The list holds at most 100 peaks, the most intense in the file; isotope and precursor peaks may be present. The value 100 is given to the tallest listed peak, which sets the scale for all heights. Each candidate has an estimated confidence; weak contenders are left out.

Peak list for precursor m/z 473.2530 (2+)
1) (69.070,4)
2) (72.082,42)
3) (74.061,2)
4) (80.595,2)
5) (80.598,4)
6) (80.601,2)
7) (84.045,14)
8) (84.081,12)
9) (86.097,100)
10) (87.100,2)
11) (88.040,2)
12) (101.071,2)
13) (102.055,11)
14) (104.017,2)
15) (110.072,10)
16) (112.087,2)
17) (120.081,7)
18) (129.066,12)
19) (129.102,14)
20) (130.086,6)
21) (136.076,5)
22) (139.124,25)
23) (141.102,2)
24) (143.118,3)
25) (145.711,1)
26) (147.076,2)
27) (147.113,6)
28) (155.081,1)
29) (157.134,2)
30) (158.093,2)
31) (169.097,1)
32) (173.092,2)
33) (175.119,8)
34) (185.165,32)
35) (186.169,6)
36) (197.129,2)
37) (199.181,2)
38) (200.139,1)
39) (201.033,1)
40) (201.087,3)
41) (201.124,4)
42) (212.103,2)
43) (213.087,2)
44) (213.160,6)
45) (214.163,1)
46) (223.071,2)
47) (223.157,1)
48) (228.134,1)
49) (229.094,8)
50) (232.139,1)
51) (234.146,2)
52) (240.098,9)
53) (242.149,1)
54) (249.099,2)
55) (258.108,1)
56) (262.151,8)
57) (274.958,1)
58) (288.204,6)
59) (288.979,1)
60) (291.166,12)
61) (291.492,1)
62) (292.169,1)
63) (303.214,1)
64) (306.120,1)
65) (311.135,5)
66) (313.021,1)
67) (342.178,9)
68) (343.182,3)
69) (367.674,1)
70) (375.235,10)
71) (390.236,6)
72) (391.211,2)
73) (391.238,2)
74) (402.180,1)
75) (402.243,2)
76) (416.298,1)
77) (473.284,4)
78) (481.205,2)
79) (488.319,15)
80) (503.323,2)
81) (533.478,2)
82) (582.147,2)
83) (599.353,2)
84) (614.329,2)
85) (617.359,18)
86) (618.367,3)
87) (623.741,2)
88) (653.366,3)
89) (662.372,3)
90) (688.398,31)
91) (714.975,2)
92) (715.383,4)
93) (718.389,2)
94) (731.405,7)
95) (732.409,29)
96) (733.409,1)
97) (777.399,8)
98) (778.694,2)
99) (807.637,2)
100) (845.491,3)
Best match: EQAELLSR, secure, 99%
PTMs: none
Molecular formula: C39H68N12O15
Error: -1.3 ppm
Cleavages seen: 6 of 7
Protein's organism: Schistosoma mansoni
Observed mass: 944.491 Da
Residues whose order the peaks leave open: E1-Q2
Ion assignments: imm(E-H2O) (84.045) | imm(L/I) (86.097) | imm(L/I) isotope (87.100) | imm(Q) (101.071) | a1+ (102.055) | imm(R-NH3) (112.087) | y1-NH3+ (158.093) | y1+ (175.119) | b2-H2O+ (240.098) | b2+ (258.108) | y2+ (262.151) | b3-H2O+ (311.135) | y3+ (375.235) | y4+ (488.319) | y5-H2O+ (599.353) | y5+ (617.359) | y5+ isotope (618.367) | y6+ (688.398)

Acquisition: Species sampled: Schistosoma mansoni. Conditions of this sample: material: esophageal fragment; time: adult, 45 days after mouse infection. Digest: trypsin.